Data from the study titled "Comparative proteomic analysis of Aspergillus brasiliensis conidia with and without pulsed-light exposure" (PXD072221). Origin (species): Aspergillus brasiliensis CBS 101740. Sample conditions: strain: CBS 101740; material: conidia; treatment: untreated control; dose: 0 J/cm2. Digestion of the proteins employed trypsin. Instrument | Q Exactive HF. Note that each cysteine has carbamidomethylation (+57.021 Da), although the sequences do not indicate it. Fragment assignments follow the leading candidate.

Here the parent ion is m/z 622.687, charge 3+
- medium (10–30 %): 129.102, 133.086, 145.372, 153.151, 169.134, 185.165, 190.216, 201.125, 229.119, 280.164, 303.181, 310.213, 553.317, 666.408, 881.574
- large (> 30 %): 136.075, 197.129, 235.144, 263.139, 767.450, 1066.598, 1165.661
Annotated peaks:
136.075 Y immonium
169.134 internal PV-CO
197.129 internal PV
201.125 internal VE-CO
229.119 internal VE
235.144 a2
263.139 b2
303.181 y3
310.213 internal PVL
553.317 y5
666.408 y6
767.450 y7
1066.598 y10
1165.661 y11
Plausible peptides:
* YVEPVLVDALTIHIGAR: probable
Modifications: none; Elemental formula: C86H140N22O24; Calculated mass: 1865.0411 Da; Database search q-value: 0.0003; Source protein: Laccase (ASPBRDRAFT_138786, A0A1L9U321); Position in protein: 318-334; Protein's organism: Aspergillus brasiliensis